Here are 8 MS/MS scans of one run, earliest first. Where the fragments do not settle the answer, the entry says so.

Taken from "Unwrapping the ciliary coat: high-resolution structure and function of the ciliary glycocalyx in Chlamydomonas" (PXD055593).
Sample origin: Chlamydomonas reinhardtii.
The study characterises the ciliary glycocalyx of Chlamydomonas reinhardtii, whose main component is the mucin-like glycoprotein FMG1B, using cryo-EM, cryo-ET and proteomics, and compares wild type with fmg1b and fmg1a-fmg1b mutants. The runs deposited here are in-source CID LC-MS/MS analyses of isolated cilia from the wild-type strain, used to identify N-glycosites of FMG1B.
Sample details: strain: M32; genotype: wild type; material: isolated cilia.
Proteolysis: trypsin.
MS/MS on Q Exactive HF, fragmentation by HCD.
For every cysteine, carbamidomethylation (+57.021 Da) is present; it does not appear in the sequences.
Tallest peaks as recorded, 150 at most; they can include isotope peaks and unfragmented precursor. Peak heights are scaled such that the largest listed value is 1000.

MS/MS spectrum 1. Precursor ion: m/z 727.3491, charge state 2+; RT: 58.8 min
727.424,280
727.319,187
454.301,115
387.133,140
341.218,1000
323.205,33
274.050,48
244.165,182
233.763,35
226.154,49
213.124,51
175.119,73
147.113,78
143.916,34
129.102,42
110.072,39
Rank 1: TGDM[Oxidation]KHSGGGPAPPK as its M+1 isotope (confidence 0.60) or none of these (confidence 0.40)
What each peak is: 110.072 = immonium H, 129.102 = y1-H2O, 147.113 = y1, 226.154 = y2-H2O, 244.165 = y2, 323.205 = y3-H2O, 341.218 = y3

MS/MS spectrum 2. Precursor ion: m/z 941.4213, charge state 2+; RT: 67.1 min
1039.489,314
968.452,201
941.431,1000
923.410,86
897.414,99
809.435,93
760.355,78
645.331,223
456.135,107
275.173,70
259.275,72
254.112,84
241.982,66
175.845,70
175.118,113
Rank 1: QDGGDEAAVAAHDAGSSPAR (confidence 0.90)
Modifications: none | Molecular formula: C74H116N26O32 | Theoretical neutral mass: 1880.8249 Da | Bonds covered: 6 of 19 | Source protein: PF6 protein (CHLRE_10g434400v5, Q9ATK5) | Termini: one end was not made by the enzyme
What each peak is: 175.118 = y1, 456.135 = b5-NH3, 645.331 = y7, 760.355 = y8, 897.414 = y9, 968.452 = y10, 1039.489 = y11

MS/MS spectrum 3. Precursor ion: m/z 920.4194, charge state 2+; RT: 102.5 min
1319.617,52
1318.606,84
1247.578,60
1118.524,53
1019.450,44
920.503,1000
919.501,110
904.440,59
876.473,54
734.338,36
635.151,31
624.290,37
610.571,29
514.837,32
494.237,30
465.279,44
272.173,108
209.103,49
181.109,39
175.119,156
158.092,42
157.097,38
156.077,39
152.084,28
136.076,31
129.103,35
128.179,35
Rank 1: SPEAHAEVDEMAQAQAR (confidence 0.90)
Modifications: none | Molecular formula: C74H118N24O29S | Theoretical neutral mass: 1838.8217 Da | Bonds covered: 6 of 16 | Source protein: Uncharacterized protein (CHLRE_10g450450v5, A0A2K3DB52) | Termini: one end was not made by the enzyme
What each peak is: 157.097 = a2, 158.092 = y1-NH3, 175.119 = y1, 181.109 = AH-CO internal, 209.103 = AH internal, 624.290 = y11(2+), 904.440 = y8, 1019.450 = y9, 1118.524 = y10, 1247.578 = y11, 1318.606 = y12, 1319.617 = y12 isotope

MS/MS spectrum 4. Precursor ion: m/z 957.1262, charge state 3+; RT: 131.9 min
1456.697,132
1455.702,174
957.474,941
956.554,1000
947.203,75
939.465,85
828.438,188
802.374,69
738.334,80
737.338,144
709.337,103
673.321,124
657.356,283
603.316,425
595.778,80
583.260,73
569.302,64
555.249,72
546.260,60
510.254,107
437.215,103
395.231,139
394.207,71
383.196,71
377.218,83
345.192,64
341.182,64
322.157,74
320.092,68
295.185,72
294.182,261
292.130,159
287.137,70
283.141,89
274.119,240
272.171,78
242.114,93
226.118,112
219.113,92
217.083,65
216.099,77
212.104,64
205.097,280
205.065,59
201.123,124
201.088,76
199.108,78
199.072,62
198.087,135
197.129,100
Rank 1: FGSVGSAAPGPGQYHPDAVASLEYDTFK as its M+1 isotope (confidence 0.90)
Modifications: none | Molecular formula: C130H186N32O42 | Theoretical neutral mass: 2867.3402 Da | Bonds covered: 8 of 27 | Source protein: Uncharacterized protein (CHLRE_09g415650v5, A0A2K3DFZ1)
What each peak is: 198.087 = GSA-H2O internal, 205.097 = b2, 212.104 = GPG internal, 216.099 = GSA internal, 226.118 = APG internal, 274.119 = b3-H2O, 283.141 = PGQ internal, 287.137 = GSAA internal, 292.130 = b3, 294.182 = y2, 295.185 = y2 isotope, 377.218 = y3-H2O, 383.196 = PDAV internal, 395.231 = y3, 437.215 = PGPGQ internal, 510.254 = y4, 583.260 = PGQYH internal, 673.321 = y5, 802.374 = y6, 1455.702 = y13, 1456.697 = y13 isotope

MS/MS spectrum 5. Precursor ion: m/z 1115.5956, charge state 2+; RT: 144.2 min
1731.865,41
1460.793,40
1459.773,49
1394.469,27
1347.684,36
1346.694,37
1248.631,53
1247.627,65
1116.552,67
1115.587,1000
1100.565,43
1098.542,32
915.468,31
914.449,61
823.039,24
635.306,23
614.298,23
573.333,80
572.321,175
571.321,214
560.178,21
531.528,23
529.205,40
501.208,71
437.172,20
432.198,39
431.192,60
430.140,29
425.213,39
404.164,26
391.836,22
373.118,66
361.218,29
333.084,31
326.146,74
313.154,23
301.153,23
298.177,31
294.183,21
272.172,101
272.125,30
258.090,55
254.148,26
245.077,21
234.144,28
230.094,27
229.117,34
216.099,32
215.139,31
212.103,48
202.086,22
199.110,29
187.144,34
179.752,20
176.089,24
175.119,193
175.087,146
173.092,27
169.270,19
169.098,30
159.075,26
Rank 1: IKPCDGVLVFSVPEDVAVER as its M+1 isotope (confidence 0.90)
Modifications: only the fixed ones | Molecular formula: C99H161N25O31S | Theoretical neutral mass: 2228.1511 Da | Bonds covered: 8 of 19 | Source protein: Guanylate kinase 1 (CHLRE_08g377350v5, A0A2K3DHS7)
What each peak is: 175.119 = y1, 272.125 = DGV internal, 333.084 = CDG internal, 373.118 = PCD internal, 430.140 = PCDG internal, 529.205 = PCDGV internal, 573.333 = y5, 614.298 = b5, 914.449 = y8, 1100.565 = y10, 1247.627 = y11, 1248.631 = y11 isotope, 1346.694 = y12, 1459.773 = y13

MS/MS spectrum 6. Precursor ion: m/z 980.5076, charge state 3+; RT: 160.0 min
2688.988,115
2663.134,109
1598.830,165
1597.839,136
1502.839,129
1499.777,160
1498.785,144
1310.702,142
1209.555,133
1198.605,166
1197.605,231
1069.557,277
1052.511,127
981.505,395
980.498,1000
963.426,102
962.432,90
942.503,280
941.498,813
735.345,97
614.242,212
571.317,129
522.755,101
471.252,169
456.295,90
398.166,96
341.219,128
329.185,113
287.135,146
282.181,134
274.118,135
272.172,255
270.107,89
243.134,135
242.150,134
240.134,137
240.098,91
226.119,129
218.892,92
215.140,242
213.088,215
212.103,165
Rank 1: LEPDGQTDLSWVVTSIQQPGSHAAFVR as its M+1 isotope (confidence 0.90)
Modifications: none | Molecular formula: C130H200N36O42 | Theoretical neutral mass: 2937.4621 Da | Bonds covered: 7 of 26 | Source protein: Deleted in lung and esophageal cancer protein 1 Ig-like domain-containing protein (CHLRE_06g296850v5, A0A2K3DQM4)
What each peak is: 215.140 = a2, 243.134 = b2, 270.107 = PDG internal, 287.135 = GQT internal, 329.185 = SIQ internal, 398.166 = PDGQ internal, 471.252 = y9(2+), 614.242 = PDGQTD internal, 941.498 = y9, 942.503 = y9 isotope, 1069.557 = y10, 1197.605 = y11, 1198.605 = y11 isotope, 1310.702 = y12, 1498.785 = y14, 1499.777 = y14 isotope, 1597.839 = y15, 1598.830 = y15 isotope

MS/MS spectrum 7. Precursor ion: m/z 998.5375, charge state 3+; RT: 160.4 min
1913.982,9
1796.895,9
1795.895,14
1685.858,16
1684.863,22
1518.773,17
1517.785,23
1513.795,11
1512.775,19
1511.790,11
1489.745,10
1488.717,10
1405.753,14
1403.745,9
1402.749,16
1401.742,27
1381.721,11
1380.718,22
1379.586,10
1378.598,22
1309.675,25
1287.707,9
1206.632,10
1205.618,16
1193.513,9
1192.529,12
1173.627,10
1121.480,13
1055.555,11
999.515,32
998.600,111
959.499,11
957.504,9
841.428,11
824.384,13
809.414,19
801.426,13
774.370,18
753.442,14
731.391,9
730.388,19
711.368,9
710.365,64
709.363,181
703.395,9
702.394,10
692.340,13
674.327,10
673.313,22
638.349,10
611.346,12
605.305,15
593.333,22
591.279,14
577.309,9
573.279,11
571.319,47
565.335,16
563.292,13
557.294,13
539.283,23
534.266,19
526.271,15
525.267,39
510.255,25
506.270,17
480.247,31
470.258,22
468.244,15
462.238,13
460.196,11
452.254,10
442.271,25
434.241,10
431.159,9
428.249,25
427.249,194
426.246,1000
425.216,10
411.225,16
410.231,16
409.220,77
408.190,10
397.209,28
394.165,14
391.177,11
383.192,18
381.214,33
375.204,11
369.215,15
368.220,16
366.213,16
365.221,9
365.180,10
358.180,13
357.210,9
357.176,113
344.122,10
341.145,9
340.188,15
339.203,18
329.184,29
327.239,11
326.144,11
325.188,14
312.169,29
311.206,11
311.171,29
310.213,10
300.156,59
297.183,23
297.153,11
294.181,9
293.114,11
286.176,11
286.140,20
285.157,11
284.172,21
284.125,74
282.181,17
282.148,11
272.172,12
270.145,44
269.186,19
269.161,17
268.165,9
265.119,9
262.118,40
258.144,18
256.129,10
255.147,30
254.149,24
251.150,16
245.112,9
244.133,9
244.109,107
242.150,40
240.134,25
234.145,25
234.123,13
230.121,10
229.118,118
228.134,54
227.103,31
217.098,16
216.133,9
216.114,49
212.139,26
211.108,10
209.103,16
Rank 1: DLAGLSVVQPVGPELHASATLIDPADPGPR as its M+1 isotope (confidence 0.90)
Modifications: none | Molecular formula: C132H214N36O43 | Theoretical neutral mass: 2991.5665 Da | Bonds covered: 14 of 29 | Source protein: Cilia- and flagella-associated protein 61 (CFAP61, A8IF44)
What each peak is: 209.103 = HA internal, 211.108 = b2-H2O, 227.103 = PE internal, 228.134 = VQ internal, 229.118 = b2, 230.121 = b2 isotope, 240.134 = GLS-H2O internal, 242.150 = LAG internal, 251.150 = LH internal, 254.149 = PVG internal, 255.147 = y2-NH3, 258.144 = GLS internal, 268.165 = SVV-H2O internal, 272.172 = y2, 282.148 = b3-H2O, 284.125 = GPE internal, 286.176 = SVV internal, 300.156 = b3, 312.169 = y3-NH3, 325.188 = VQP internal, 329.184 = a4, 340.188 = PEL internal, 341.145 = ADPG internal, 357.176 = b4, 358.180 = b4 isotope, 383.192 = VGPE internal, 397.209 = GPEL internal, 409.220 = y4-NH3, 426.246 = y4, 427.249 = y4 isotope, 428.249 = y4 2nd isotope, 452.254 = b5-H2O, 470.258 = b5, 480.247 = PVGPE internal, 539.283 = b6-H2O, 557.294 = b6, 593.333 = PVGPEL internal, 638.349 = b7-H2O, 692.340 = y7-NH3, 709.363 = y7, 710.365 = y7 isotope, 711.368 = y7 2nd isotope, 824.384 = y8, 1055.555 = y21(2+), 1205.618 = y12-NH3, 1206.632 = y12-NH3 isotope, 1309.675 = y13, 1380.718 = y14, 1381.721 = y14 isotope, 1517.785 = y15, 1913.982 = y19

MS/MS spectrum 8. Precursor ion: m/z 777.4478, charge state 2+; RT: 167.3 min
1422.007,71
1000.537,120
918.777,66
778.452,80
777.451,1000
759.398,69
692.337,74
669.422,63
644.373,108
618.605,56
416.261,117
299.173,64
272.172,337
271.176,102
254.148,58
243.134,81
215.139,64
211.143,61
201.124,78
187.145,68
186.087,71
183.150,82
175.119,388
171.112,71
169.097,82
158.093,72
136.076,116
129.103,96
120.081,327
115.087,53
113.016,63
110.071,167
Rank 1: AGGIAALGALDLDQLR (confidence 0.90)
Modifications: none | Molecular formula: C67H116N20O22 | Theoretical neutral mass: 1552.8573 Da | Bonds covered: 7 of 15 | Termini: one end was not made by the enzyme
What each peak is: 158.093 = a3, 175.119 = y1, 186.087 = b3, 271.176 = y2-NH3, 299.173 = b4, 416.261 = y3, 644.373 = y5, 759.398 = y6, 1000.537 = y9